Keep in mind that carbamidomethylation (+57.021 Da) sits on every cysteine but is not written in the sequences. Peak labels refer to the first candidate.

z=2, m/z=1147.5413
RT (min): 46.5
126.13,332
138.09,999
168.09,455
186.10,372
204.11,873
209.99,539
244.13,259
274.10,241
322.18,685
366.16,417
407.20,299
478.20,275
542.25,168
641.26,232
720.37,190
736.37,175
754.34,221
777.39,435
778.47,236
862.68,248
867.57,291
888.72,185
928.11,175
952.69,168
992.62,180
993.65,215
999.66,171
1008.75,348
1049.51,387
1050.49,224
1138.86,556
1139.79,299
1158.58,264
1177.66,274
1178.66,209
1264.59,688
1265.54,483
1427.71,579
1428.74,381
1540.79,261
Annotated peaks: y12 at 1264.59; y2 at 322.18; y13 at 1427.71; precursor-H2O 2+ at 1138.86; y12 isotope at 1265.54; y7 at 777.39; y10 at 1049.51; y13 isotope at 1428.74; y18 2+ at 1008.75; b3 at 407.20; b7 at 867.57; y11 at 1177.66; y14 at 1540.79; y7 isotope at 778.47; b5 at 641.26; y10 isotope at 1050.49; b6 at 754.34; y11 isotope at 1178.66; y6 at 720.37; y9 at 992.62; b6-H2O at 736.37; y18-H2O 2+ at 999.66; a4 at 542.25
Best candidate: YDQYALLYSQGSKGPGEDFR - almost certain, 99%
PTMs: none | Calculated mass: 2293.0651 Da | Source protein: Prostaglandin-H2 D-isomerase (PTGDS, P41222) | Location: 125-144 | Species: Homo sapiens | Observed mass: 2293.068 Da | Termini: one end was not made by the enzyme

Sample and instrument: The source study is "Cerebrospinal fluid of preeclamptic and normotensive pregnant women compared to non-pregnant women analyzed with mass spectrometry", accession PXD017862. The sample under study is from Homo sapiens. Sample conditions: material: cerebrospinal fluid. Proteolysis was carried out with trypsin. Fragment spectra were generated by HCD and measured on Orbitrap Fusion Lumos. Fragments were measured at unit resolution, so match them within 0.5 m/z.